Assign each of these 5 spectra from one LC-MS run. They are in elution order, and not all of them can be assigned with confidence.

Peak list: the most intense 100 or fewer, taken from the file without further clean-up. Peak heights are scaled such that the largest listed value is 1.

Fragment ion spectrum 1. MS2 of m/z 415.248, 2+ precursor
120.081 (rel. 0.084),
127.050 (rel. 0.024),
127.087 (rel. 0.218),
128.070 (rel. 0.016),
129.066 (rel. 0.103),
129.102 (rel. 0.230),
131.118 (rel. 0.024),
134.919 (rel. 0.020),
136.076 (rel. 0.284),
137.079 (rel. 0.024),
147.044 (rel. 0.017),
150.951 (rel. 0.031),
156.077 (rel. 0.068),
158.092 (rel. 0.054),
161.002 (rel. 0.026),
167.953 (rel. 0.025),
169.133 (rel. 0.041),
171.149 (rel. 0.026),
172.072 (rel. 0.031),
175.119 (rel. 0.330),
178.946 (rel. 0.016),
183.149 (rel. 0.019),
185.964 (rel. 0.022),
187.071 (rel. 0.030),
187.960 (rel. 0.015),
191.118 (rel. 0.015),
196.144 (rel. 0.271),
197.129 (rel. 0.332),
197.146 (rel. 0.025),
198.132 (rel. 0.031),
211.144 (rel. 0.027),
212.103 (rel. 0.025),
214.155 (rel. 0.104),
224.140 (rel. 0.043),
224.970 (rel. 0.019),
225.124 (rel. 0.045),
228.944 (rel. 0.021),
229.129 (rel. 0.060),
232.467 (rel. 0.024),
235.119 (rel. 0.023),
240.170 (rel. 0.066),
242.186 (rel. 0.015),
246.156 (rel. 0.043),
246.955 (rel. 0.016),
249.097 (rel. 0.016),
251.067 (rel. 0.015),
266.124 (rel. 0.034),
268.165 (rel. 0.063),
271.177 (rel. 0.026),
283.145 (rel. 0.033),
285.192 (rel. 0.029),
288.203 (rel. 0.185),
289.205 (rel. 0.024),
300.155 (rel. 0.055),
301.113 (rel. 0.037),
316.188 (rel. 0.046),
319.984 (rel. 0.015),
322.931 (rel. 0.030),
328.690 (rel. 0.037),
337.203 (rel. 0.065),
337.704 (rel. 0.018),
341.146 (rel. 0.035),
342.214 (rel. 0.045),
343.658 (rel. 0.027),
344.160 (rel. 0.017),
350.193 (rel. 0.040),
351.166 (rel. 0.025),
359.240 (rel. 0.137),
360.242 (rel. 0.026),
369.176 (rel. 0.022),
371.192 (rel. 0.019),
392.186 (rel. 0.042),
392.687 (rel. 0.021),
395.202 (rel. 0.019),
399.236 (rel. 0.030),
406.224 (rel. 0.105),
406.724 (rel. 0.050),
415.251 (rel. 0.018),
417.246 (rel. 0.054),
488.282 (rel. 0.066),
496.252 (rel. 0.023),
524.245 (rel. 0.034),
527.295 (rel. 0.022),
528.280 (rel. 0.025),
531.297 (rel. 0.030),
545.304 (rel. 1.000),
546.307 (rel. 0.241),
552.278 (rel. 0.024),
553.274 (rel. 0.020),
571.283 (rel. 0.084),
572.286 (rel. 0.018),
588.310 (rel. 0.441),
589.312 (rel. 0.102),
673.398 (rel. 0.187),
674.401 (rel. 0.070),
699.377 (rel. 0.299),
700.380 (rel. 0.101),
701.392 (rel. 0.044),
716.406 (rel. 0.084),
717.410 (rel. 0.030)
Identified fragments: 175.119 y1, 246.156 y2, 359.240 y3, 488.282 y4, 545.304 y5, 716.406 y6, 285.192 b2, 342.214 b3, 158.092 y1-NH3, 229.129 y2-NH3, 527.295 y5-H2O, 528.280 y5-NH3, 699.377 y6-NH3, 350.193 y6-NH3++, 268.165 b2-NH3, 415.251 precursor++, 300.155 int. GEL, 371.192 int. GELA, 360.242 y3 M+1, 546.307 y5 M+1, 700.380 y6-NH3 M+1, 717.410 y6 M+1
Candidate sequences:
1) IK[Carbamyl]GELAR (prob. 0.35)
2) LK[Carbamyl]GELAR (prob. 0.35)
3) [Carbamyl]-IKGELAR (prob. 0.15)
Observed mass: 828.481 Da

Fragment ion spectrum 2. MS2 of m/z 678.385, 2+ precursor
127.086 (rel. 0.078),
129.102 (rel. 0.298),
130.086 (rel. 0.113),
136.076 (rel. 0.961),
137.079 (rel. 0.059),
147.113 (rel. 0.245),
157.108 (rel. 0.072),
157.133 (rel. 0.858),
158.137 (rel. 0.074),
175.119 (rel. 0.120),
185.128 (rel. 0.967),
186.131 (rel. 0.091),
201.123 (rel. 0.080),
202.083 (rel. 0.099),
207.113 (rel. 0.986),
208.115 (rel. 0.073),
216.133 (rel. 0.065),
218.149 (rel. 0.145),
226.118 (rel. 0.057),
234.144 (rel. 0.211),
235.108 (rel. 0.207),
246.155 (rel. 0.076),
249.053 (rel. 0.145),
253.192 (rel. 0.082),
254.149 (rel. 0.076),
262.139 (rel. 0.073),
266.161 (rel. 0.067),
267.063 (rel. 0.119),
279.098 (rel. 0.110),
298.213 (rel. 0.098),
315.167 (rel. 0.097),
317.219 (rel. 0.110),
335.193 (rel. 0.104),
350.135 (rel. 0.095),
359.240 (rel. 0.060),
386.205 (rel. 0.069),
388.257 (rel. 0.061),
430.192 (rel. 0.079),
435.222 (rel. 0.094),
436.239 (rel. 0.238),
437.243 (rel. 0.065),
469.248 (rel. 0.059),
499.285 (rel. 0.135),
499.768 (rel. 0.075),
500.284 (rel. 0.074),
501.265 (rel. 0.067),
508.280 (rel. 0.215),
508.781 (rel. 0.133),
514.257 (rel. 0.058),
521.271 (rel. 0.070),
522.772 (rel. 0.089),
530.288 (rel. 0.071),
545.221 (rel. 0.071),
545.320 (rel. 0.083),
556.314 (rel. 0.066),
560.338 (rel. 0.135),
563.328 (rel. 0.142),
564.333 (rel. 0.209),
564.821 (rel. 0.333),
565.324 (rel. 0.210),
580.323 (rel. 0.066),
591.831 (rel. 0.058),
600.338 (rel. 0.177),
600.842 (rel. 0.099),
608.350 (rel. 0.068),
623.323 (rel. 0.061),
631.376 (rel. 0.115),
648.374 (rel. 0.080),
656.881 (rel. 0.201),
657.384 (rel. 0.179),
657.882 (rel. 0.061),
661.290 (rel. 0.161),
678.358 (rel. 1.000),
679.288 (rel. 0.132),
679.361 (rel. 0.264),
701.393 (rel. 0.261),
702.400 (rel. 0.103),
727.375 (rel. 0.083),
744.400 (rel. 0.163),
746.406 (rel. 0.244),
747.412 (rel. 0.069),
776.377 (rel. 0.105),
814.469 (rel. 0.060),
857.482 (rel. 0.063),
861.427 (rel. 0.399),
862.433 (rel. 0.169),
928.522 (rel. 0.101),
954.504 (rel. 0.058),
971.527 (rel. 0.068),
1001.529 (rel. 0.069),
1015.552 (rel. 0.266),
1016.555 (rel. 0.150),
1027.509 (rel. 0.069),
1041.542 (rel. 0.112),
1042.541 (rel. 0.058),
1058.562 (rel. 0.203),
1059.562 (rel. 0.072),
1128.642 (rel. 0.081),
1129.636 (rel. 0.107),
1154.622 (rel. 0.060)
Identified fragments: 147.113 y1, 234.144 y2, 335.193 y3, 436.239 y4, 744.400 y6, 857.482 y7, 971.527 y8, 1058.562 y9, 185.128 b2, 298.213 b3, 499.285 b5, 129.102 y1-H2O, 130.086 y1-NH3, 216.133 y2-H2O, 727.375 y6-NH3, 954.504 y8-NH3, 1041.542 y9-NH3, 521.271 y9-NH3++, 1154.622 y10-NH3, 157.133 a2, 315.167 int. ISN, 386.205 int. AISN, 158.137 a2 M+1, 186.131 b2 M+1, 437.243 y4 M+1, 500.284 b5 M+1, 1042.541 y9-NH3 M+1, 1059.562 y9 M+1
Candidate sequences:
1) IAISNLHK[Carbamyl]TTSK (prob. 0.80)
Observed mass: 1354.755 Da

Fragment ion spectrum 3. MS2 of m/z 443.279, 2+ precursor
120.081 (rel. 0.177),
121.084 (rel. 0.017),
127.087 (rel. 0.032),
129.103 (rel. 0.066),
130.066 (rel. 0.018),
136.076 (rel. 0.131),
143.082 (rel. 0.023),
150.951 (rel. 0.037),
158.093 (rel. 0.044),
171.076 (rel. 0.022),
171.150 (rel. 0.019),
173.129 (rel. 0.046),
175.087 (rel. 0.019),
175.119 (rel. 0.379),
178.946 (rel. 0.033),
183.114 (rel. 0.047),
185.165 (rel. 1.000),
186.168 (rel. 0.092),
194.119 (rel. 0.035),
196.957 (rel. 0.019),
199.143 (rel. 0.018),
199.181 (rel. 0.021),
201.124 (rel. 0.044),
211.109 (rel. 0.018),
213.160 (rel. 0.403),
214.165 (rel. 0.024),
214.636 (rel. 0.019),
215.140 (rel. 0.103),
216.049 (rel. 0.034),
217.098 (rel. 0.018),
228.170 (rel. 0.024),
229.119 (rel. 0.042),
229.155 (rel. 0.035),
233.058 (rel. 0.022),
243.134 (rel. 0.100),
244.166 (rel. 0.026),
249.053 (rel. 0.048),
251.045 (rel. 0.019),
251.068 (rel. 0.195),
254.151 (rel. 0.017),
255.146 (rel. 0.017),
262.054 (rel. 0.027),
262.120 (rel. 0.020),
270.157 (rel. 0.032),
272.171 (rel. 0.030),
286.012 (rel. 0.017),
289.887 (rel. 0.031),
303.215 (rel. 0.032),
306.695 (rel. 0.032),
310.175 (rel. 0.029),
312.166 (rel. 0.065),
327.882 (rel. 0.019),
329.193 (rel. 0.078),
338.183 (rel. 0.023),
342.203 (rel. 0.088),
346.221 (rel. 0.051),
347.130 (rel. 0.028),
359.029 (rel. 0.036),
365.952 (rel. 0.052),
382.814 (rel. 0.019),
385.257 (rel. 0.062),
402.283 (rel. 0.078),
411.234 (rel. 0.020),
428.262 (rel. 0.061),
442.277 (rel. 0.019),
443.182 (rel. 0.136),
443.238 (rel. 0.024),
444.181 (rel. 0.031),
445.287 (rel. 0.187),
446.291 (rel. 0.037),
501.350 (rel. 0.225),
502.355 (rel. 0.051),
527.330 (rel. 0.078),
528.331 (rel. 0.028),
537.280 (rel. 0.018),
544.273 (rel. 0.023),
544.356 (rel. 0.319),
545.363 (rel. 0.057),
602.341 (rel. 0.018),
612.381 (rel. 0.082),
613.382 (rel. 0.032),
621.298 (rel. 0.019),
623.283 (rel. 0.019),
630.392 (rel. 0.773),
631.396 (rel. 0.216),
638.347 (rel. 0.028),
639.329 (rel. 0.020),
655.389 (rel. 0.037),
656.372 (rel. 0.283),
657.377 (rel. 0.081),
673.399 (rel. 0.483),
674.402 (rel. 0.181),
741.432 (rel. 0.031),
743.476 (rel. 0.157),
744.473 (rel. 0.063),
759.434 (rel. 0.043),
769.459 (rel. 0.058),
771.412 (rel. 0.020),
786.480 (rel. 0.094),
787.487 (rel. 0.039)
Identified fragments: 175.119 y1, 346.221 y2, 445.287 y3, 544.356 y4, 673.399 y5, 786.480 y6, 213.160 b2, 342.203 b3, 158.093 y1-NH3, 329.193 y2-NH3, 428.262 y3-NH3, 527.330 y4-NH3, 655.389 y5-H2O, 656.372 y5-NH3, 769.459 y6-NH3, 185.165 a2, 171.150 int. VV-CO, 199.143 int. VV, 201.124 int. EV-CO, 211.109 int. EV-H2O, 215.140 int. LE-CO, 229.119 int. EV, 243.134 int. LE, 186.168 a2 M+1, 214.165 b2 M+1, 446.291 y3 M+1, 528.331 y4-NH3 M+1, 545.363 y4 M+1, 657.377 y5-NH3 M+1, 674.402 y5 M+1, 787.487 y6 M+1
Candidate sequences:
1) VLEVVK[Carbamyl]R (prob. 0.90)
Explained intensity: 54% | Observed mass: 884.543 Da

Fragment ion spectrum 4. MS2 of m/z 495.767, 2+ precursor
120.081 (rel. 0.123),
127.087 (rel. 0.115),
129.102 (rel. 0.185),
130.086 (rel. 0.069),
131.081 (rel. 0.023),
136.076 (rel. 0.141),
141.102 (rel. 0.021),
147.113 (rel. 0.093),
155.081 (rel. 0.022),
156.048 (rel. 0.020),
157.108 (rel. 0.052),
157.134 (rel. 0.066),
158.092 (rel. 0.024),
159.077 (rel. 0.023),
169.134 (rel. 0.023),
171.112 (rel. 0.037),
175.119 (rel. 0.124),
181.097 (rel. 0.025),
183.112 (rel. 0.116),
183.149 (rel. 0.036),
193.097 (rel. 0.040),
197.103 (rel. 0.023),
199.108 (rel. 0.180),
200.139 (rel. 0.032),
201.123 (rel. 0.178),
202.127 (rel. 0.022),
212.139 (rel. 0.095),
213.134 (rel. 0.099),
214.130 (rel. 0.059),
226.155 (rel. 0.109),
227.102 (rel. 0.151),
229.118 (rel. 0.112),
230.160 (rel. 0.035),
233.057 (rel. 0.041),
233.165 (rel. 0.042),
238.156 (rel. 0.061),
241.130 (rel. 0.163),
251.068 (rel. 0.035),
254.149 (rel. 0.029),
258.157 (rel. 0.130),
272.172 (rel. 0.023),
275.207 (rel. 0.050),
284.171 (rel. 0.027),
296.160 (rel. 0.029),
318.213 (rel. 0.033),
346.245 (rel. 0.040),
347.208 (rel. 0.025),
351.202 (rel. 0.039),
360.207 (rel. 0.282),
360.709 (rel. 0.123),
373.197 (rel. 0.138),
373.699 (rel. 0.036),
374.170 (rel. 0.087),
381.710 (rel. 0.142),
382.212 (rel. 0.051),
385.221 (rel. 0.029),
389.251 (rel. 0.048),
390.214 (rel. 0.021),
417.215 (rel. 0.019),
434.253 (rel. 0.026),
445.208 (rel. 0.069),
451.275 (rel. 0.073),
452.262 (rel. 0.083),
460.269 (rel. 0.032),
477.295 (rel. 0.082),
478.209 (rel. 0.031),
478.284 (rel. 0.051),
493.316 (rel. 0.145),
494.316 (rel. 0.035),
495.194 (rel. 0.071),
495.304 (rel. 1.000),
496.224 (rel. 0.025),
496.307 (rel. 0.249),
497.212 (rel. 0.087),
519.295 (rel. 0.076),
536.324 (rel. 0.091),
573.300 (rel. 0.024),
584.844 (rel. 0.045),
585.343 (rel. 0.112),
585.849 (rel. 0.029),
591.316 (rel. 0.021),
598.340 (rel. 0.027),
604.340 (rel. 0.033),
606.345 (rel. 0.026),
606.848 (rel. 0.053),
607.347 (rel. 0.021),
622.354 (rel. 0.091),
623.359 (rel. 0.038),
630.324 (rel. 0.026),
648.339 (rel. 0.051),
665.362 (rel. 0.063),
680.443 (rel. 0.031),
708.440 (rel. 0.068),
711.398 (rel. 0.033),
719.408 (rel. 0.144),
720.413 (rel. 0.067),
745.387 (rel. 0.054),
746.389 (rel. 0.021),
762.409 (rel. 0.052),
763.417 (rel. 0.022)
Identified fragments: 147.113 y1, 318.213 y2, 389.251 y3, 536.324 y4, 665.362 y5, 762.409 y6, 381.710 y6++, 229.118 b2, 129.102 y1-H2O, 130.086 y1-NH3, 519.295 y4-NH3, 648.339 y5-NH3, 745.387 y6-NH3, 373.197 y6-NH3++, 201.123 a2, 374.170 int. PEF, 390.214 int. FAK[Carbamyl], 445.208 int. PEFA, 120.081 imm(F), 202.127 a2 M+1, 373.699 y6-NH3++ M+1, 382.212 y6++ M+1, 746.389 y6-NH3 M+1, 763.417 y6 M+1
Candidate sequences:
1) LDPEFAK[Carbamyl]K (prob. 0.85)
Explained intensity: 24% | Organism: Echinicola pacifica | Observed mass: 989.519 Da

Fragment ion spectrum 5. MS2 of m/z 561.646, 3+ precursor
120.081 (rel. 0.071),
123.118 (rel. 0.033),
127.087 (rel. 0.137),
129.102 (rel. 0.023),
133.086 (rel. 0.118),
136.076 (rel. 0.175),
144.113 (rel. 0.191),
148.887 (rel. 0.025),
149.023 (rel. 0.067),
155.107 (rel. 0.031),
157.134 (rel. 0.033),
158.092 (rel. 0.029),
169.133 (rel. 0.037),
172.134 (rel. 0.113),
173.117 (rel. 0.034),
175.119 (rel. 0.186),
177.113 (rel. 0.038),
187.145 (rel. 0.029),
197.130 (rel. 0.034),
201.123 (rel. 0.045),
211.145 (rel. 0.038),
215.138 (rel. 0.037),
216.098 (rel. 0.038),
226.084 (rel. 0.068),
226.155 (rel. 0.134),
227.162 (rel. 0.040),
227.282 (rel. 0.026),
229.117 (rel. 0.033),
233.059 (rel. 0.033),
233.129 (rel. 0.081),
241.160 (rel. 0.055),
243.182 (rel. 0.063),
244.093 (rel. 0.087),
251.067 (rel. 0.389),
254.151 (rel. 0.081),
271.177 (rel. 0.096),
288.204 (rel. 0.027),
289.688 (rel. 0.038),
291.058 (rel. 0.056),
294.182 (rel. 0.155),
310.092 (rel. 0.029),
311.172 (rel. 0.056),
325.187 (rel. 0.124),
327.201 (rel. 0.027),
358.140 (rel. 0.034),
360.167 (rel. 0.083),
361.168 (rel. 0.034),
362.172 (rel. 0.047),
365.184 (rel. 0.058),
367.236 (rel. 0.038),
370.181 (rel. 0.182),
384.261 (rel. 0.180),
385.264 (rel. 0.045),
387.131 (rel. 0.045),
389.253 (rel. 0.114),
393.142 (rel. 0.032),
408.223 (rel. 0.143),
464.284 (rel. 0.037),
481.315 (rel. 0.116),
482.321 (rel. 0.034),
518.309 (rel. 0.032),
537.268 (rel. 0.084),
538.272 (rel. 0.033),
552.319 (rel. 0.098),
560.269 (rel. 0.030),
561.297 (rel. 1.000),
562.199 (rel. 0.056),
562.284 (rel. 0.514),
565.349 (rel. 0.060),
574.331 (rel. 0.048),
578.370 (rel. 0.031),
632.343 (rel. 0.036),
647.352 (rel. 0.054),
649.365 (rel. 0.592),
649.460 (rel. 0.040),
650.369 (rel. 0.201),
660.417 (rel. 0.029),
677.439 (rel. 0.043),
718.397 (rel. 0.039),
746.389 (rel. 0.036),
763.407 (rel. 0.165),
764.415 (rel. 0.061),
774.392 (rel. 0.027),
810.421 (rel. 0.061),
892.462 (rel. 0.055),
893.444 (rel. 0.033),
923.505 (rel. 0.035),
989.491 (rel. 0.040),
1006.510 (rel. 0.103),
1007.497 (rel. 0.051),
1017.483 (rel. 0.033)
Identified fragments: 175.119 y1, 288.204 y2, 389.253 y3, 552.319 y4, 649.365 y5, 325.187 y5++, 763.407 y6, 892.462 y7, 1006.510 y8, 271.177 b2, 384.261 b3, 481.315 b4, 241.160 b4++, 578.370 b5, 289.688 b5++, 677.439 b6, 158.092 y1-NH3, 632.343 y5-NH3, 746.389 y6-NH3, 989.491 y8-NH3, 254.151 b2-NH3, 127.087 b2-H2O++, 367.236 b3-NH3, 464.284 b4-NH3, 660.417 b6-NH3, 144.113 a1, 243.182 a2, 169.133 int. PV-CO, 187.145 int. TI-CO, 197.130 int. PV, 211.145 int. LP, 215.138 int. TI, 216.098 int. NE-CO, 226.084 int. NE-H2O, 244.093 int. NE, 294.182 int. PPV, 311.172 int. PVN, 362.172 int. PYT, 408.223 int. PPVN, 537.268 int. PPVNE, 136.076 imm(Y), 385.264 b3 M+1, 482.321 b4 M+1, 538.272 int. PPVNE M+1, 650.369 y5 M+1, 764.415 y6 M+1
Candidate sequences:
1) [Carbamyl]-KVLPPVNENPYTIR (prob. 0.85)
2) K[Carbamyl]VLPPVNENPYTIR (prob. 0.05)
Explained intensity: 51% | Organism: Echinicola pacifica | Observed mass: 1681.916 Da

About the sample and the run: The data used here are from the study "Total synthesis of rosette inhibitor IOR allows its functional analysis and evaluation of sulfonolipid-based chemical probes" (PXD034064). The proteins were cleaved with trypsin.